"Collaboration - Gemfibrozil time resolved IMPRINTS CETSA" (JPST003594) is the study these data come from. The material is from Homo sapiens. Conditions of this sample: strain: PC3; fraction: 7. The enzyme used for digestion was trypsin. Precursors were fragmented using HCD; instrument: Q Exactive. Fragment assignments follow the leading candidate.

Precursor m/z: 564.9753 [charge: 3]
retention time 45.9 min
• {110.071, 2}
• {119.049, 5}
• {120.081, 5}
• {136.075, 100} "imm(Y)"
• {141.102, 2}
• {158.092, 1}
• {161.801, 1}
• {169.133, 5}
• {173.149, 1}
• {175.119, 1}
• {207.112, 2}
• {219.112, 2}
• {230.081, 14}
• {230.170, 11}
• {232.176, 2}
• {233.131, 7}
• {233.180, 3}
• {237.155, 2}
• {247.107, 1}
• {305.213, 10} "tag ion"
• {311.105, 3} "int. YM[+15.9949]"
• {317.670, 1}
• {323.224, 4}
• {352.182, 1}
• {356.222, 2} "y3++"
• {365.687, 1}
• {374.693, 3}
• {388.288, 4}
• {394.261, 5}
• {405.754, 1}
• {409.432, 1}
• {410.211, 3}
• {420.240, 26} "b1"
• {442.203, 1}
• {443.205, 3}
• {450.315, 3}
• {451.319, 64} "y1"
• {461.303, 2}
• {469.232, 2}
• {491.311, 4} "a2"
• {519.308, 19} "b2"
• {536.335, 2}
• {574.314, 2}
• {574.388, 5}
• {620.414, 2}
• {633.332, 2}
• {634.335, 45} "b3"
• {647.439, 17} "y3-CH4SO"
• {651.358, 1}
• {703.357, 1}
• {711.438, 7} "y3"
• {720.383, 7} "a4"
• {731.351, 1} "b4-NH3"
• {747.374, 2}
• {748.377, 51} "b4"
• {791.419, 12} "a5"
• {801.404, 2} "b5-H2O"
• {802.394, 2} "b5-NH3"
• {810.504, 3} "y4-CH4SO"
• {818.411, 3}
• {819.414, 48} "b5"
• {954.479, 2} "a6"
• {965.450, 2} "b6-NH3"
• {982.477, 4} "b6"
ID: [+304.2071]-DVDNAYM[+15.9949]IK[+304.2071] 99%
Precursor mass error: -0.5 ppm
Matched intensity: 77%
Bond coverage: 7 of 8
Order taken from the database: M7-I8